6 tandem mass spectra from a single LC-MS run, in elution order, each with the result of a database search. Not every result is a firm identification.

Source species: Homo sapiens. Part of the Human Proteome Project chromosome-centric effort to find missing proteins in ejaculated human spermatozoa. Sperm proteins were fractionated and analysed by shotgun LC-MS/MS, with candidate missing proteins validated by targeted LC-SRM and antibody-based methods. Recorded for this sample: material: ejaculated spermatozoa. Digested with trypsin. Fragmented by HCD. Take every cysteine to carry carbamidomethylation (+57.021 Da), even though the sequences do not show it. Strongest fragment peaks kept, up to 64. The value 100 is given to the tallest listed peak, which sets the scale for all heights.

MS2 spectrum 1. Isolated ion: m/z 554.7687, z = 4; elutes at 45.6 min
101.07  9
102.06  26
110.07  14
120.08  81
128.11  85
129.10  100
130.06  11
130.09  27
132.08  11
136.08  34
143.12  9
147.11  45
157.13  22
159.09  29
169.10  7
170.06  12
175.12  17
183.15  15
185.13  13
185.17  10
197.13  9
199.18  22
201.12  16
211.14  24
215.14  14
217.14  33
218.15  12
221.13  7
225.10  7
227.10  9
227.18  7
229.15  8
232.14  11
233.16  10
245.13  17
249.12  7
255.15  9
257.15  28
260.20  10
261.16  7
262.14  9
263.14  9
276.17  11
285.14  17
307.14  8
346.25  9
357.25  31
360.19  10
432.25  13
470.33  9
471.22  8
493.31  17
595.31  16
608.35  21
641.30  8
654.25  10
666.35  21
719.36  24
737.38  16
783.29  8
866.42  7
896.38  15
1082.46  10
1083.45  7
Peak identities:
m/z 129.10: y(1)-H2O
m/z 128.11: a(1)
m/z 120.08: imm F
m/z 147.11: y(1)
m/z 159.09: imm W
m/z 257.15: a(2)
m/z 130.09: y(1)-NH3
m/z 102.06: imm E
m/z 719.36: y(6)-H2O
m/z 608.35: y(5)
m/z 285.14: b(2)
m/z 493.31: y(4)
m/z 737.38: y(6)
m/z 201.12: y(2)-NH3
m/z 110.07: imm H
m/z 218.15: y(2)
m/z 360.19: y(6)-H2O^2+
m/z 346.25: y(3)
m/z 101.07: imm Q
m/z 471.22: b(3)
Likeliest peptide: [Acetyl]-IEWLESHQDADIEDFKAK, probability 90%
Formula: C99H146N24O34 | Theoretical neutral mass: 2215.0433 Da | Precursor error: +1.1 ppm | Cleavages seen: 8 of 17 | From protein: Endoplasmic reticulum chaperone BiP (HSPA5, P11021) | Position in protein: 602-619 | Residues the ladder does not order: I1-E2, L4-I12

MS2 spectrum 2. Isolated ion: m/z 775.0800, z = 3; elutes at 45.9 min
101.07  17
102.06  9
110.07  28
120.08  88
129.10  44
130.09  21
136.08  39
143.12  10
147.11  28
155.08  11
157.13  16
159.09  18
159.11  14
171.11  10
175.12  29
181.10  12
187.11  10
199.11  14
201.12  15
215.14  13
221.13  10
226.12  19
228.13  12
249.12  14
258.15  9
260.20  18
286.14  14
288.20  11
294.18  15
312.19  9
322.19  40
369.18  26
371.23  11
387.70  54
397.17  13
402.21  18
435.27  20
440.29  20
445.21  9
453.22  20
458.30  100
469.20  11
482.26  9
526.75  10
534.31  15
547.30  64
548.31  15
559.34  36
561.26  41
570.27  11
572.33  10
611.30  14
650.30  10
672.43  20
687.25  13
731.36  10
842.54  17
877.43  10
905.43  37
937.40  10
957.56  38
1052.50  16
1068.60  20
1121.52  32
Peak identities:
m/z 458.30: y(4)
m/z 120.08: imm F
m/z 387.70: b(7)^2+
m/z 129.10: y(1)-H2O
m/z 561.26: b(10)-H2O^2+
m/z 322.19: b(3)
m/z 957.56: y(9)
m/z 905.43: b(8)
m/z 559.34: y(5)
m/z 1121.52: b(10)-H2O
m/z 110.07: imm H
m/z 147.11: y(1)
m/z 130.09: y(1)-NH3
m/z 453.22: b(8)^2+
m/z 672.43: y(6)
m/z 440.29: y(4)-H2O
m/z 435.27: b(4)
m/z 1068.60: y(10)-NH3
m/z 260.20: y(2)
m/z 101.07: imm Q
m/z 842.54: y(8)
m/z 1052.50: b(9)
m/z 157.13: a(2)
m/z 294.18: LTP-H2O internal
m/z 534.31: y(10)-H2O^2+
m/z 199.11: TP internal
m/z 159.11: SV-CO internal
m/z 286.14: N[Deamidated]GL internal
m/z 215.14: LT internal
m/z 228.13: VQ internal
m/z 181.10: TP-H2O internal
m/z 570.27: b(10)^2+
m/z 143.12: GL-CO internal
m/z 171.11: GL internal
m/z 187.11: SV internal
m/z 526.75: b(9)^2+
m/z 572.33: b(5)
m/z 312.19: LTP internal
Likeliest peptide: AIHIHSDMFSVQN[Deamidated]GLLTPTLK, probability 90%
Formula: C104H167N27O31S | Theoretical neutral mass: 2322.2042 Da | Precursor error: +6.0 ppm | Cleavages seen: 14 of 20 | From protein: Long-chain-fatty-acid--CoA ligase 6 (ACSL6, Q9UKU0) | Position in protein: 655-675 | Residues the ladder does not order: A1-H3, S6-D7, V11-Q12, G14-L15, P18-T19

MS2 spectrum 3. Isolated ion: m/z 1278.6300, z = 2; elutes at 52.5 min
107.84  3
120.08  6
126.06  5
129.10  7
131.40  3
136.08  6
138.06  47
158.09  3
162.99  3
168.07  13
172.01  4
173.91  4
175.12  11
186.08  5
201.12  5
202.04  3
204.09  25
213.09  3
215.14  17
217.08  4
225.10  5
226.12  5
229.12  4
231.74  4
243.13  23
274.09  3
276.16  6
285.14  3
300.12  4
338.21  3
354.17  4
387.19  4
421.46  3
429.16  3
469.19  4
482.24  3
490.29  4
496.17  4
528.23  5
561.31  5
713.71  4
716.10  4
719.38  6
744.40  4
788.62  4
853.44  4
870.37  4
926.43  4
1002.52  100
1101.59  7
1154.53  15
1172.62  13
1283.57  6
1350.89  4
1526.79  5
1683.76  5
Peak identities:
m/z 1002.52: y(8)
m/z 1172.62: y(10)
m/z 175.12: y(1)
m/z 1101.59: y(9)
m/z 719.38: y(6)
m/z 276.16: y(2)
m/z 201.12: a(2)
m/z 528.23: b(5)-H2O
m/z 561.31: y(4)
m/z 229.12: b(2)
m/z 387.19: DTIG internal
m/z 158.09: y(1)-NH3
Likeliest peptide: VETDTIGAGEGPQQAVPWSAWVTR selected as M+1, probability 80%; alternatively VETDTIGAGEGPQQ[Deamidated]AVPWSAWVTR, probability 5%
From protein: Transmembrane protein 239 (TMEM239, Q8WW34) | Position in protein: 50-73

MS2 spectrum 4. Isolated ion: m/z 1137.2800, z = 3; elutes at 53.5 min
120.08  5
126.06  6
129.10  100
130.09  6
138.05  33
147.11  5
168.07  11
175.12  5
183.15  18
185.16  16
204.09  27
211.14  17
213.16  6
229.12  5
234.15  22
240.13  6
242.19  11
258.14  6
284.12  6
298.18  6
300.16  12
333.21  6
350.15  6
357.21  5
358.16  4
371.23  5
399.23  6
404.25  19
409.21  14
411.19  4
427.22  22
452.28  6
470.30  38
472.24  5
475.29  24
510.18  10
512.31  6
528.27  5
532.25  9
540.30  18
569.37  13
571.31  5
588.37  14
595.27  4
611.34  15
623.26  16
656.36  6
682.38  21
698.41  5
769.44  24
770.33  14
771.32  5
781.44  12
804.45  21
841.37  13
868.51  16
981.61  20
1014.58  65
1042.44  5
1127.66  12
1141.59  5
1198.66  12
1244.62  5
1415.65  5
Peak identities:
m/z 129.10: y(1)-H2O
m/z 1014.58: y(10)
m/z 470.30: b(4)
m/z 769.44: b(7)
m/z 475.29: y(5)
m/z 427.22: PISE internal
m/z 234.15: y(2)
m/z 804.45: y(8)
m/z 981.61: b(9)
m/z 404.25: y(4)
m/z 540.30: PISEI internal
m/z 868.51: b(8)
m/z 623.26: PDHCI internal
m/z 185.16: a(2)
m/z 611.34: PISEIA internal
m/z 588.37: y(6)
m/z 770.33: PDHCIF internal
m/z 569.37: b(5)
m/z 300.16: VEA internal
m/z 1127.66: y(11)
m/z 510.18: PDHC internal
m/z 333.21: y(3)
m/z 258.14: AVS internal
m/z 298.18: PIS internal
m/z 399.23: VEAV internal
m/z 350.15: PDH internal
m/z 130.09: y(1)-NH3
m/z 452.28: b(4)-H2O
m/z 240.13: AVS-H2O internal
m/z 213.16: b(2)
m/z 147.11: y(1)
m/z 371.23: LKE internal
m/z 120.08: imm F
m/z 698.41: b(6)
m/z 357.21: KEV internal
m/z 1141.59: b(21)^2+
m/z 358.16: EVE internal
Likeliest peptide: VLKEVEAVIPDHCIFASNTSALPISEIAAVSK selected as M+1, probability 90%
Formula: C152H250N38O48S | Theoretical neutral mass: 3407.8010 Da | Cleavages seen: 16 of 31 | From protein: Trifunctional enzyme subunit alpha, mitochondrial (HADHA, P40939) | Position in protein: 458-489 | Residues the ladder does not order: V1-L2, K3-E4, P10-A21, P23-I24, S25-E26

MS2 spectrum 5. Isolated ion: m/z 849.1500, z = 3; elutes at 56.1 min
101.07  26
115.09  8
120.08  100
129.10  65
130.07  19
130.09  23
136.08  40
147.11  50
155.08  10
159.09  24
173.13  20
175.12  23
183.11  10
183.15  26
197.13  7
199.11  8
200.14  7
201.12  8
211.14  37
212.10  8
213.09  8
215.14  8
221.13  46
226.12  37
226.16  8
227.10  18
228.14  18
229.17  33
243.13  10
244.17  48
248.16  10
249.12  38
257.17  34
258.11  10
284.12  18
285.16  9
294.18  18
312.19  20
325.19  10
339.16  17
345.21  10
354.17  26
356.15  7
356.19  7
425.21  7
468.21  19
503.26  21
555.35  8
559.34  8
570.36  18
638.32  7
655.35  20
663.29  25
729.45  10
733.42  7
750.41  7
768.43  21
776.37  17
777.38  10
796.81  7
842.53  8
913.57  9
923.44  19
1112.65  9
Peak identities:
m/z 129.10: y(1)-H2O
m/z 147.11: y(1)
m/z 244.17: y(2)
m/z 101.07: a(1)
m/z 354.17: PQQ internal
m/z 130.09: y(1)-NH3
m/z 768.43: b(7)
m/z 312.19: PLT internal
m/z 655.35: b(6)
m/z 468.21: b(4)-NH3
m/z 294.18: PLT-H2O internal
m/z 228.14: b(2)
m/z 339.16: b(3)-NH3
m/z 729.45: y(7)
m/z 345.21: y(3)
m/z 1112.65: y(11)
m/z 913.57: y(9)
m/z 559.34: y(5)
m/z 226.16: y(2)-H2O
m/z 842.53: y(8)
m/z 733.42: y(14)^2+
m/z 638.32: b(6)-NH3
m/z 356.19: b(3)
m/z 750.41: b(7)-H2O
m/z 200.14: a(2)
m/z 425.21: PQQA internal
Likeliest peptide: QVQELGIPLTPQQAQALGITLTPK selected as M+1, probability 85%
Formula: C114H194N30O35 | Theoretical neutral mass: 2543.4323 Da | Cleavages seen: 13 of 23 | From protein: Protein FAM186A (FAM186A, A6NE01) | Position in protein: 1259-1282 | Residues the ladder does not order: Q1-V2, E4-G6, P8-T10, P11-Q13, A14-Q15, G18-I19, T20-L21

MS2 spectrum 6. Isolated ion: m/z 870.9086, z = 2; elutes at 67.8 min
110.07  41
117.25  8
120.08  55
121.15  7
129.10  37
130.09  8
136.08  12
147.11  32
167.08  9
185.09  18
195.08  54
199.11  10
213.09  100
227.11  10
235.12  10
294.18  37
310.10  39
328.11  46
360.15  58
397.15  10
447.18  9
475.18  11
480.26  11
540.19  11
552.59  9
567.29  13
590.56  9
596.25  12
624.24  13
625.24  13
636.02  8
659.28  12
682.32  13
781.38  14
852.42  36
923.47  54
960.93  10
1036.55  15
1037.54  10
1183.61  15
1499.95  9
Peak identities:
m/z 213.09: b(2)-H2O
m/z 360.15: PDF internal
m/z 120.08: imm F
m/z 923.47: y(8)
m/z 328.11: b(3)-H2O
m/z 129.10: y(1)-H2O
m/z 294.18: y(2)
m/z 852.42: y(7)
m/z 147.11: y(1)
m/z 1036.55: y(9)
m/z 1183.61: y(10)
m/z 781.38: y(6)
m/z 682.32: y(5)
m/z 567.29: y(4)
m/z 480.26: y(3)
m/z 540.19: b(5)-H2O
m/z 475.18: DPDF internal
m/z 130.09: y(1)-NH3
Likeliest peptide: [Acetyl]-TSDPDFLAAVDSWFK, probability 99%
Formula: C81H113N17O26 | Theoretical neutral mass: 1739.8043 Da | Precursor error: -0.9 ppm | Cleavages seen: 10 of 14 | From protein: Beta-galactosidase-1-like protein (GLB1L, Q6UWU2) | Position in protein: 147-161 | Residues the ladder does not order: T1-D5